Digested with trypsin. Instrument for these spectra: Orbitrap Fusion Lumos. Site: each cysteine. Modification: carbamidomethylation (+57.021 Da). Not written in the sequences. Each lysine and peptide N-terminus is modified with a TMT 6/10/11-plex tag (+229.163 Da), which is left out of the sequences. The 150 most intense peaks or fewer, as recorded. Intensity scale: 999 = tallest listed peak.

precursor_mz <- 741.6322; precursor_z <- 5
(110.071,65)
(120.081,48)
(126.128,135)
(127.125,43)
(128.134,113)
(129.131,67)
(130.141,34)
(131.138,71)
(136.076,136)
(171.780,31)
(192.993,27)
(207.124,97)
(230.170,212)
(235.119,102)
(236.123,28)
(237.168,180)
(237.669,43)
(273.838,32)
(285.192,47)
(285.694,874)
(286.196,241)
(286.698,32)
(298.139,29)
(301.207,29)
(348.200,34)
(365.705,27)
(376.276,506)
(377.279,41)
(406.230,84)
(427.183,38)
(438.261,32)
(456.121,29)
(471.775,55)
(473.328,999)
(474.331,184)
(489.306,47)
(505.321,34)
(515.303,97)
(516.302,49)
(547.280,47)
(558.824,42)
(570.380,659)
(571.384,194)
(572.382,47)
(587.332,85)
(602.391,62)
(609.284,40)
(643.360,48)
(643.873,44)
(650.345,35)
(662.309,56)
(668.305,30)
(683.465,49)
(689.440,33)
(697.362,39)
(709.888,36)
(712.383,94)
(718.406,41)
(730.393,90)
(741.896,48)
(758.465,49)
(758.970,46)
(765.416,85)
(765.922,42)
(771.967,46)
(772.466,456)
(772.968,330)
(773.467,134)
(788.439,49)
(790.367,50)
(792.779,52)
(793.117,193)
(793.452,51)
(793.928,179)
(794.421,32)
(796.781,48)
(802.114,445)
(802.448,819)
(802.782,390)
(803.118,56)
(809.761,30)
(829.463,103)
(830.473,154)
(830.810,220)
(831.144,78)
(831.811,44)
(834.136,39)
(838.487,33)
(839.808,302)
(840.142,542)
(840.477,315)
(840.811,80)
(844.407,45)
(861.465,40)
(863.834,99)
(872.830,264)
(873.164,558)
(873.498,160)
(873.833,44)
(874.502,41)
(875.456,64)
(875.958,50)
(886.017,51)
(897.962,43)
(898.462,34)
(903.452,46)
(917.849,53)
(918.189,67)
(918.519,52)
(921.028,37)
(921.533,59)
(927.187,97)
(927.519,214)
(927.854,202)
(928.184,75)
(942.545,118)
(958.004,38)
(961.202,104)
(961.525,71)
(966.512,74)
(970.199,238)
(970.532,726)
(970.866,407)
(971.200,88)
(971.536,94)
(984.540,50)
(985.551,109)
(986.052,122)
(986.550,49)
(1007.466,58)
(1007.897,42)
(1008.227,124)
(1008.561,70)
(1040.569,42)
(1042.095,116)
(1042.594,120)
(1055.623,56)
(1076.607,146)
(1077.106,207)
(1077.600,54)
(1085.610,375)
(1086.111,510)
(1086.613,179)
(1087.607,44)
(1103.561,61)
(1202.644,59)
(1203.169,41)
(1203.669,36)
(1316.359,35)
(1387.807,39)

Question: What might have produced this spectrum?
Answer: AVDQSVLLMKPEAELSPHLVYELLPPK, probability 99%

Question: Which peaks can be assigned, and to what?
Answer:
mz,ion
110.07,H immonium
126.13,reporter
127.13,reporter
128.13,reporter
129.13,reporter
130.14,reporter
131.14,reporter
136.08,Y immonium
207.12,int PH-CO
230.17,tag ion
235.12,int PH
236.12,int PH 13C
237.17,y2++
237.67,y2++ 13C
285.69,y3++
286.20,y3++ 13C
286.70,y3++ 13C2
298.14,int PEA
301.21,b1
348.20,int PHL
376.28,y1
377.28,y1 13C
427.18,int PEAE
473.33,y2
474.33,y2 13C
489.31,int MK
515.30,b3
516.30,b3 13C
570.38,y3
571.38,y3 13C
572.38,y3 13C2
602.39,int LMK
643.36,b4
683.47,y4
712.38,b5-H2O
730.39,b5
772.47,b10++
772.97,b10++ 13C
773.47,b10++ 13C2
802.11,b18+++
802.45,b18+++ 13C
802.78,b18+++ 13C2
803.12,b18+++ 13C3
829.46,b6
839.81,b19+++
840.14,b19+++ 13C
840.48,b19+++ 13C2
840.81,b19+++ 13C3
872.83,b20+++
873.16,b20+++ 13C
873.50,b20+++ 13C2
873.83,b20+++ 13C3
921.03,b13++
921.53,y20+++
927.19,b21+++
927.52,b21+++ 13C
927.85,b21+++ 13C2
928.18,b21+++ 13C3
942.55,b7
970.20,b22+++
970.53,b22+++ 13C
970.87,b22+++ 13C2
971.20,b22+++ 13C3
985.55,b14++
986.05,b14++ 13C
986.55,b14++ 13C2
1007.90,b23+++
1008.23,b23+++ 13C
1008.56,b23+++ 13C2
1042.10,b15++
1042.59,b15++ 13C
1055.62,b8
1076.61,b16-H2O++
1077.11,b16-H2O++ 13C
1077.60,b16-H2O++ 13C2
1085.61,b16++
1086.11,b16++ 13C
1086.61,b16++ 13C2

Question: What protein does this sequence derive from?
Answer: Pregnancy zone protein-like (PZP, A0ABI7YCX2), residues 597 to 623.

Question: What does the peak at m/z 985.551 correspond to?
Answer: What appears at m/z 985.551 is b14++, namely the first 14 residues (AVDQSVLLMKPEAE), charge 2+.